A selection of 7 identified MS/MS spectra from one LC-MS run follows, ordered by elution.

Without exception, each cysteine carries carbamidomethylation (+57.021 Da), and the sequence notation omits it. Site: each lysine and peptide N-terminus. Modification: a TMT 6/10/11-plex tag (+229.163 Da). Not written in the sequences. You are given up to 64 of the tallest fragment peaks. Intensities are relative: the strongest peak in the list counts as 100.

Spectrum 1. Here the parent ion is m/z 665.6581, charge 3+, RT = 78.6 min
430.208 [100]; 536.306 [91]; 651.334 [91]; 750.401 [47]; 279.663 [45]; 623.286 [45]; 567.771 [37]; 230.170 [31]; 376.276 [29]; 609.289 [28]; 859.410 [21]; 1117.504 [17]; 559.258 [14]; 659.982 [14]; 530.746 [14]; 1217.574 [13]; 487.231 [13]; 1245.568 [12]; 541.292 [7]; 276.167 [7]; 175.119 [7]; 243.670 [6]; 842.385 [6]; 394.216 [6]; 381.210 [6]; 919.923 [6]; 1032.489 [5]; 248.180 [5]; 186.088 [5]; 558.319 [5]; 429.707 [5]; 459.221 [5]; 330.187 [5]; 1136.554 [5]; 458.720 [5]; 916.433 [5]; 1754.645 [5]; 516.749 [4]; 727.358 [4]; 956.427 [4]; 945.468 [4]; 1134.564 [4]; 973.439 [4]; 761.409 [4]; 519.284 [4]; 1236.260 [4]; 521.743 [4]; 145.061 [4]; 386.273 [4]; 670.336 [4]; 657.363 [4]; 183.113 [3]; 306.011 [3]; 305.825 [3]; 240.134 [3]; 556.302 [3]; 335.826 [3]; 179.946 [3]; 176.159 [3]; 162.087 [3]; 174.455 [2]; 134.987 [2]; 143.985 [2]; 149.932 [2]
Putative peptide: RGDEGDGGSGQVDCK
Certainty: confident, 99%
Other possibilities: -
Peak assignments: 430.208 -> b6++; 536.306 -> y2; 651.334 -> y3; 750.401 -> y4; 279.663 -> b3++; 623.286 -> b11++; 230.170 -> tag ion; 376.276 -> y1; 859.410 -> b6; 1117.504 -> b10; 559.258 -> b10++; 659.982 -> precursor-NH3+++; 530.746 -> b9++; 1217.574 -> a11; 487.231 -> b8++; 1245.568 -> b11; 541.292 -> b3-NH3; 842.385 -> b6-NH3; 186.088 -> internal GQ; 558.319 -> b3; 459.221 -> b7++ iso1; 1136.554 -> y9; 458.720 -> b7++; 916.433 -> b7; 727.358 -> b5-NH3; 956.427 -> b8-NH3; 519.284 -> y2-NH3; 521.743 -> b9-H2O++; 145.061 -> internal GS; 386.273 -> b1; 670.336 -> b4-NH3

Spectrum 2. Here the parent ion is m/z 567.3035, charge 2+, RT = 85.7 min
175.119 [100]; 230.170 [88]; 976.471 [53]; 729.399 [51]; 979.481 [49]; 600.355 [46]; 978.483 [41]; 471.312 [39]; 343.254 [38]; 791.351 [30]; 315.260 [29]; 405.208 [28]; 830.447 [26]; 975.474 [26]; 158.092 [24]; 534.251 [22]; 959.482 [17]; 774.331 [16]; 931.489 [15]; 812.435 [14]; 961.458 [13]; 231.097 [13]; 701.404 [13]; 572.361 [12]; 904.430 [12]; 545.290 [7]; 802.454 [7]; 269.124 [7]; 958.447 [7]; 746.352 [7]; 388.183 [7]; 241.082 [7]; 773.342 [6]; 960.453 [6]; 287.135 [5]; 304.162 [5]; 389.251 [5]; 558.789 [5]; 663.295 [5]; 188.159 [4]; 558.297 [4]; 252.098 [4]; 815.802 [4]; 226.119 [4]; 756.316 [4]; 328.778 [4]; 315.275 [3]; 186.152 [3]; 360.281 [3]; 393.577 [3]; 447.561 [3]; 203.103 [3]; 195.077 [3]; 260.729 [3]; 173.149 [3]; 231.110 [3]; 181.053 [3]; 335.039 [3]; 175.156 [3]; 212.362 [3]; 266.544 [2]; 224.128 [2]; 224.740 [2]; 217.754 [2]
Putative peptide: IQEETER
Certainty: confident, 99%
Other possibilities: -
Peak assignments: 175.119 -> y1; 230.170 -> tag ion; 729.399 -> b4; 600.355 -> b3; 471.312 -> b2; 343.254 -> b1; 791.351 -> y6; 315.260 -> a1; 405.208 -> y3; 830.447 -> b5; 158.092 -> y1-NH3; 534.251 -> y4; 959.482 -> b6; 774.331 -> y6-NH3; 931.489 -> a6; 812.435 -> b5-H2O; 231.097 -> internal ET; 701.404 -> a4; 572.361 -> a3; 802.454 -> a5; 388.183 -> y3-NH3; 773.342 -> y6-H2O; 287.135 -> y2-NH3; 304.162 -> y2; 558.789 -> precursor-NH3++; 663.295 -> y5; 558.297 -> precursor-H2O++; 203.103 -> internal ET-CO

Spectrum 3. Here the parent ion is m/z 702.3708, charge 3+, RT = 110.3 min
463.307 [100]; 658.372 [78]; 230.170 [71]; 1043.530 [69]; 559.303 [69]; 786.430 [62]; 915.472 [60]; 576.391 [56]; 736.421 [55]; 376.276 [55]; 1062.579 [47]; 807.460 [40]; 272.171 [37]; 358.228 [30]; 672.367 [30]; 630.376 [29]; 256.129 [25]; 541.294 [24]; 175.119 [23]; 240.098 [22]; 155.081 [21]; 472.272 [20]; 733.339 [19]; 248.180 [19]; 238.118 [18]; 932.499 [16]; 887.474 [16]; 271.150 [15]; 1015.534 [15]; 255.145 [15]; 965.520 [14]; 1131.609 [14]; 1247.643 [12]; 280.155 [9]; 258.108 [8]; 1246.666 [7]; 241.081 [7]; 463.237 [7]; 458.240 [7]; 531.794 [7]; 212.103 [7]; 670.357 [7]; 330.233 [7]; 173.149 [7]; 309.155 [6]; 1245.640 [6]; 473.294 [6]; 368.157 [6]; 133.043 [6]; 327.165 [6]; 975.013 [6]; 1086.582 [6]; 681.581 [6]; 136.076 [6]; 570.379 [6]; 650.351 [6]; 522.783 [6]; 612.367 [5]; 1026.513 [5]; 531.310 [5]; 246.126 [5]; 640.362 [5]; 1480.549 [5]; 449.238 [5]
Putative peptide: QNSVQEQPGTACLSK
Certainty: confident, 99%
Other possibilities: -
Peak assignments: 463.307 -> y2; 658.372 -> b4; 230.170 -> tag ion; 1043.530 -> b7; 559.303 -> b3; 786.430 -> b5; 915.472 -> b6; 576.391 -> y3; 736.421 -> y4; 376.276 -> y1; 1062.579 -> y8; 807.460 -> y5; 358.228 -> b1; 630.376 -> a4; 256.129 -> internal PGT; 541.294 -> b3-H2O; 240.098 -> internal QE-H2O; 155.081 -> internal PG; 472.272 -> b2; 238.118 -> internal PGT-H2O; 887.474 -> a6; 1015.534 -> a7; 965.520 -> y7; 258.108 -> internal QE; 531.794 -> y8++; 330.233 -> a1; 133.043 -> imm(C(cam)); 327.165 -> internal PGTA; 522.783 -> y8-H2O++; 1026.513 -> b7-NH3; 531.310 -> a3; 640.362 -> b4-H2O

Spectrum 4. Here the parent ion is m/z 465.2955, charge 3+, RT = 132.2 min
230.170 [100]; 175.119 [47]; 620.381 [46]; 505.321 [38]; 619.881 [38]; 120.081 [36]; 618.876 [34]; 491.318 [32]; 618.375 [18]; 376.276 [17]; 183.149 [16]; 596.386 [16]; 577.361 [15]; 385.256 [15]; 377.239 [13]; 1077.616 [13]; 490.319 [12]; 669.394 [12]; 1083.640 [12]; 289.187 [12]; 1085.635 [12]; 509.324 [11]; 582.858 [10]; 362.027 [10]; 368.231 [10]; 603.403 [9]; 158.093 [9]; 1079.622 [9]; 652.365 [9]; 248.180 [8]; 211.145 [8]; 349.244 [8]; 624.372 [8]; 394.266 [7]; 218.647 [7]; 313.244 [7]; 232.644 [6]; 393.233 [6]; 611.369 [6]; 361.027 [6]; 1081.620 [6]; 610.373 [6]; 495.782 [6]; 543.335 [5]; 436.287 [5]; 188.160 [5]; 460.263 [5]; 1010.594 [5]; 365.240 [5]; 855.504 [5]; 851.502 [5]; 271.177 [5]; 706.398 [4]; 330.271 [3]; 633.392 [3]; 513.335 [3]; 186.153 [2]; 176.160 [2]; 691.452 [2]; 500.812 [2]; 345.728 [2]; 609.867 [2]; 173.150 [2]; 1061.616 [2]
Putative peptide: FQFKPIR
Certainty: fairly confident, 90%
Other possibilities: -
Peak assignments: 230.170 -> tag ion; 175.119 -> y1; 505.321 -> b4++; 120.081 -> imm(F); 385.256 -> y3; 377.239 -> b1; 509.324 -> y6++; 368.231 -> y3-NH3; 158.093 -> y1-NH3; 652.365 -> b3; 349.244 -> a1; 624.372 -> a3; 271.177 -> y2-NH3; 633.392 -> internal QFK; 500.812 -> y6-NH3++

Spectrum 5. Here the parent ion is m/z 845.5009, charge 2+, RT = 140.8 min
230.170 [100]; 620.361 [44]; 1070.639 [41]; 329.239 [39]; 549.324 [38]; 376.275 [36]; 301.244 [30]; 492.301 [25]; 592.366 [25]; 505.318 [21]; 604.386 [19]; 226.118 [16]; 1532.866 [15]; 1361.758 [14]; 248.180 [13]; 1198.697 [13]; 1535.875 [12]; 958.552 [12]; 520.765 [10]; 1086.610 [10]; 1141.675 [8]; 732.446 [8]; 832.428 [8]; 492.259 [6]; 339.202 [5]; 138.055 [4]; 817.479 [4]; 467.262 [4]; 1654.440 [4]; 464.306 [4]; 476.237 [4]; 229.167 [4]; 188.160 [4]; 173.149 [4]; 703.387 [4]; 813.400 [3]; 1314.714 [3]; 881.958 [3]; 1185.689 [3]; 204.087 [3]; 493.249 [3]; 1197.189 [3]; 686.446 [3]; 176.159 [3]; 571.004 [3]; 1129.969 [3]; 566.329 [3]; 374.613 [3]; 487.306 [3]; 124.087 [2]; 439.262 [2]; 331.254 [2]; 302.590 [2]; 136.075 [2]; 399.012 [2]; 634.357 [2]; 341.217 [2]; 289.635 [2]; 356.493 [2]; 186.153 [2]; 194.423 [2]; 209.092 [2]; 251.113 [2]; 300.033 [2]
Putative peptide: VYGAPQLQVEK
Certainty: confident, 99%
Other possibilities: -
Peak assignments: 230.170 -> tag ion; 620.361 -> b4; 1070.639 -> y7; 329.239 -> b1; 549.324 -> b3; 376.275 -> y1; 301.244 -> a1; 492.301 -> b2; 592.366 -> a4; 505.318 -> y2; 604.386 -> y3; 226.118 -> internal PQ; 1361.758 -> y10; 1198.697 -> y9; 958.552 -> b7; 1086.610 -> b8; 1141.675 -> y8; 732.446 -> y4; 339.202 -> internal PQL; 467.262 -> internal PQLQ; 464.306 -> a2; 1314.714 -> b10; 1185.689 -> b9; 566.329 -> internal PQLQV; 487.306 -> y2-H2O; 136.075 -> imm(Y); 341.217 -> internal LQV

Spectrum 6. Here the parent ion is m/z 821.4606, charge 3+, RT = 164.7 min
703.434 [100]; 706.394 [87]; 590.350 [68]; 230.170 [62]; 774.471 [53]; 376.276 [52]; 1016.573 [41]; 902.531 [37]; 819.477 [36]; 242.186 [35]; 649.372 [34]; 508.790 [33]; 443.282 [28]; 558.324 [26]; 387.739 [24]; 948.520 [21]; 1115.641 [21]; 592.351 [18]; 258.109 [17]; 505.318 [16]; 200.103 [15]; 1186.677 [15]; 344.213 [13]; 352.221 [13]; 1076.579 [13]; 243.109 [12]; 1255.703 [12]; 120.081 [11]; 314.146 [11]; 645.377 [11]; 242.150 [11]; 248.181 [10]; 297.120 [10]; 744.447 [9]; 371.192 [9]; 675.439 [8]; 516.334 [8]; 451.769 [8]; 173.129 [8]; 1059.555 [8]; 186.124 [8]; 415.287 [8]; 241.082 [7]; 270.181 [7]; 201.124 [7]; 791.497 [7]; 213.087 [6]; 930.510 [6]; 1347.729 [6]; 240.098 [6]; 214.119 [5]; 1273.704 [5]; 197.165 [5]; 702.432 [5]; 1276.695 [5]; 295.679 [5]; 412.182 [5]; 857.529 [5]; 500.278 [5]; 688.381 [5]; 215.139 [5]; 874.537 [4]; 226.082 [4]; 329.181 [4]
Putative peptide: NVFIAQNVASLQELGGSEK
Certainty: confident, 99%
Other possibilities: -
Peak assignments: 703.434 -> b4; 706.394 -> y5; 590.350 -> b3; 230.170 -> tag ion; 774.471 -> b5; 376.276 -> y1; 1016.573 -> b7; 902.531 -> b6; 819.477 -> y6; 649.372 -> y4; 443.282 -> b2; 948.520 -> y7; 1115.641 -> b8; 592.351 -> y3; 258.109 -> internal QE; 505.318 -> y2; 200.103 -> internal AQ; 1186.677 -> b9; 344.213 -> b1; 1076.579 -> y8; 243.109 -> internal QN; 1255.703 -> b10-H2O; 120.081 -> imm(F); 314.146 -> internal AQN; 242.150 -> internal LQ; 371.192 -> internal LQE; 675.439 -> a4; 173.129 -> internal SL-CO; 1059.555 -> y8-NH3; 186.124 -> internal NV-CO; 415.287 -> a2; 201.124 -> internal SL; 930.510 -> y7-H2O; 1347.729 -> y11; 240.098 -> internal QE-H2O; 214.119 -> internal NV; 1273.704 -> b10; 1276.695 -> y10; 688.381 -> y5-H2O; 874.537 -> a6; 329.181 -> internal SLQ

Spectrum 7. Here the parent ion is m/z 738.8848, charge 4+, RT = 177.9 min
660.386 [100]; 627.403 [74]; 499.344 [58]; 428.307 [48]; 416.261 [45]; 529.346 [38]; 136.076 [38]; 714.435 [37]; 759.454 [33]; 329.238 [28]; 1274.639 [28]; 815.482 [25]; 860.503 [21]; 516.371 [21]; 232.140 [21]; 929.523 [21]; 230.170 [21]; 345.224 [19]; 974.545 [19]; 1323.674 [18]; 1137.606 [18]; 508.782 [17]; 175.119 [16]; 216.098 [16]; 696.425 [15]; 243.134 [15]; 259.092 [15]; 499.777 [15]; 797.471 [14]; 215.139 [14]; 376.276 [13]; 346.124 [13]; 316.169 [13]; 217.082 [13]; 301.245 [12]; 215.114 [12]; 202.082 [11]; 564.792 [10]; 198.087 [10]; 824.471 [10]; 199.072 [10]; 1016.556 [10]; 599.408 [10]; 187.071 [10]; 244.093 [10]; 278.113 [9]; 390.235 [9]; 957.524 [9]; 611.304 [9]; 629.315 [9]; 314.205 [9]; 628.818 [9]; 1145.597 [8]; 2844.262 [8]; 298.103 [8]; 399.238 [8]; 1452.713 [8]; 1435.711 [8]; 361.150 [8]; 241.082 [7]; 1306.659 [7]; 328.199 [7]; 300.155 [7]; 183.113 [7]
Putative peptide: VVAQSTNSEEIIEGEYNTVMLAIGR
Certainty: confident, 99%
Other possibilities: -
Peak assignments: 660.386 -> y6; 627.403 -> b4; 499.344 -> b3; 428.307 -> b2; 416.261 -> y4; 529.346 -> y5; 136.076 -> imm(Y); 714.435 -> b5; 759.454 -> y7; 329.238 -> b1; 1274.639 -> b10; 815.482 -> b6; 860.503 -> y8; 232.140 -> y2; 929.523 -> b7; 230.170 -> tag ion; 345.224 -> y3; 974.545 -> y9; 1323.674 -> y12; 1137.606 -> y10; 175.119 -> y1; 216.098 -> internal QS; 696.425 -> b5-H2O; 243.134 -> internal EI; 259.092 -> internal EE; 797.471 -> b6-H2O; 215.139 -> internal EI-CO; 346.124 -> internal SEE; 316.169 -> internal MLA; 217.082 -> internal SE; 301.245 -> a1; 215.114 -> y2-NH3; 202.082 -> internal NS; 198.087 -> internal QS-H2O; 199.072 -> internal SE-H2O; 1016.556 -> b8; 599.408 -> a4; 187.071 -> internal EG; 278.113 -> internal YN; 957.524 -> y9-NH3; 1145.597 -> b9; 399.238 -> y4-NH3; 1452.713 -> y13; 241.082 -> internal EE-H2O; 328.199 -> y3-NH3; 300.155 -> internal IEG

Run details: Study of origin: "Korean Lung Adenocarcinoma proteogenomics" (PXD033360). Sample source (organism): Homo sapiens. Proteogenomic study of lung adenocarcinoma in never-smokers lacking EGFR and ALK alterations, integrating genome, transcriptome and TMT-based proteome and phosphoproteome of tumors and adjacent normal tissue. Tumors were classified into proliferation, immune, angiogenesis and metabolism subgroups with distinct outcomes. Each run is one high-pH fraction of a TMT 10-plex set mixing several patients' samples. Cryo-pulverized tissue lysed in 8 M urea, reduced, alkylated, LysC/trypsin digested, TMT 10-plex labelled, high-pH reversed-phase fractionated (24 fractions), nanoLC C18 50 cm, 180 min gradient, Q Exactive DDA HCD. The sample: material: lung tissue; clinical group: never-smoker lung adenocarcinoma without EGFR or ALK alteration; extract: tryptic peptides, high-pH reversed-phase fraction, global proteome; fraction: 8. Protein cleavage by trypsin. Instrument: Q Exactive (fragmentation by HCD).